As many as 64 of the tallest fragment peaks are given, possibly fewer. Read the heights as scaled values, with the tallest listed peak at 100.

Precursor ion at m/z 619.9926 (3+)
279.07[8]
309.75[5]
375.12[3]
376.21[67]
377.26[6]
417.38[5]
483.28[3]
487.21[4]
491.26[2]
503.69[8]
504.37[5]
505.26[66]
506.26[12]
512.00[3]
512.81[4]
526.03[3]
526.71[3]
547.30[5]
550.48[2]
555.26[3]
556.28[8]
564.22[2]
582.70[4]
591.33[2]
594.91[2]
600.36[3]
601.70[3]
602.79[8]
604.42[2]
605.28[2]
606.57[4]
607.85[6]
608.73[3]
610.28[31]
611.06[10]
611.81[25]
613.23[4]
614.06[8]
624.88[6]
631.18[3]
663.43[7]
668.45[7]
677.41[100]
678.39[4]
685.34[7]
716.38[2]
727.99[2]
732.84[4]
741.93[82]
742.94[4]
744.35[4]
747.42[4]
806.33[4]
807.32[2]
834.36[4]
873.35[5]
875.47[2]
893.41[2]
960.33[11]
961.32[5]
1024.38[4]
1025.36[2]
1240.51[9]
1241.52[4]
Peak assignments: {"376.21": "y1 +K(+229.16)", "505.26": "y2 +E", "747.42": "y4 +EL", "834.36": "y5 +S", "526.71": "y7++ +SM", "624.88": "y9++ +PV", "610.28": "b5", "806.33": "b7 +PV", "893.41": "b8 +S", "1024.38": "b9 +M", "512.81": "b9++", "556.28": "b10++ +S", "1240.51": "b11 +E", "677.41": "b12++ +L", "741.93": "b13++ +E", "600.36": "y3-H2O", "611.81": "b11-H2O++", "614.06": "prec-H2O+++", "377.26": "y1 isotope", "506.26": "y2 isotope", "807.32": "b7 isotope", "1025.36": "b9 isotope", "1241.52": "b11 isotope"}
Proposed peptides:
* DHMLIPVSMSELEK(+229.16)	very strong
Modifications: a TMT 6/10/11-plex tag on K14; Precursor error: -1.0 ppm; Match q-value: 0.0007; From protein: N(G),N(G)-dimethylarginine dimethylaminohydrolase 1 (DDAH1, O94760); Measured neutral mass: 1856.956 Da

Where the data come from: Organism of origin: Homo sapiens. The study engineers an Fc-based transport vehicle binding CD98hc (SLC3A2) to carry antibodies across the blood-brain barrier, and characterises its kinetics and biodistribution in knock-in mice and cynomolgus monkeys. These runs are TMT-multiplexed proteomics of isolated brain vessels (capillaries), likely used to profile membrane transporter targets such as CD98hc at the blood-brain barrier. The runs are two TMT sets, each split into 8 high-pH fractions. Proteolytic enzyme: trypsin. The instrument was Orbitrap Fusion, and the fragmentation method was CID. MS2 resolution: low (0.5 m/z tolerance).